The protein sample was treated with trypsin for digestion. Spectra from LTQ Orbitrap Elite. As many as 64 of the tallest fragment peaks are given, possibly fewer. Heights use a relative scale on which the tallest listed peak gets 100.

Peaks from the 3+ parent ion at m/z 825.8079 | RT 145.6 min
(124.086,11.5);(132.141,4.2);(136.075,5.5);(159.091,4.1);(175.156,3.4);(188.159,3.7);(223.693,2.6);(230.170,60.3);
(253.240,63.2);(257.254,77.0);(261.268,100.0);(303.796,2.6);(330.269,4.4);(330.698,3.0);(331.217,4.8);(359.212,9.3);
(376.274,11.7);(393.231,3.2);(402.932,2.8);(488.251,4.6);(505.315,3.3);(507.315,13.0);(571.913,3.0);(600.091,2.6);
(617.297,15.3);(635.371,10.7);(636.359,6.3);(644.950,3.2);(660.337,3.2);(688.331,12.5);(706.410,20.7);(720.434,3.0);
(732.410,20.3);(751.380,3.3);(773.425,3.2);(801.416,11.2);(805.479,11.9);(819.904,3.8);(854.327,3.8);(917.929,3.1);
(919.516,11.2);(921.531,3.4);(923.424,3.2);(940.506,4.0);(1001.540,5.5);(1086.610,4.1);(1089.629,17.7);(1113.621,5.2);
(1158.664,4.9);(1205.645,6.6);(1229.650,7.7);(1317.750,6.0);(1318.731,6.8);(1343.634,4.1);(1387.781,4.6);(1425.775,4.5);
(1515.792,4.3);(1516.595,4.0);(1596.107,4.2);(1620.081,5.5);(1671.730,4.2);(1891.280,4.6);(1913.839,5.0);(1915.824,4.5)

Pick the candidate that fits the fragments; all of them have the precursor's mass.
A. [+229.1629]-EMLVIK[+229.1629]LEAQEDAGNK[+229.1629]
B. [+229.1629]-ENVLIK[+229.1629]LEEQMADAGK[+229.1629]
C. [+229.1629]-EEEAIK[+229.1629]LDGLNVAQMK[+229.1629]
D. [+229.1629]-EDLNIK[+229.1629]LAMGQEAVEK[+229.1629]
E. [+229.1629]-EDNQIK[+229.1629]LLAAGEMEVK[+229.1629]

Option C, [+229.1629]-EEEAIK[+229.1629]LDGLNVAQMK[+229.1629]. For the b and y ions, the match counts are 2 for A, 2 for B, 14 for C, 3 for D and 2 for E.

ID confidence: 99%
Peak identities: y1+ (376.27), y2+ (507.32), y3+ (635.37), y4+ (706.41), y5+ (805.48), y6+ (919.52), y8+ (1089.63), y10+ (1317.75), b1+ (359.21), b2+ (488.25), b3+ (617.30), b4+ (688.33), b5+ (801.42), b6+ (1158.66), a1+ (331.22), a4+ (660.34), a5+ (773.43), cleaved tag (230.17)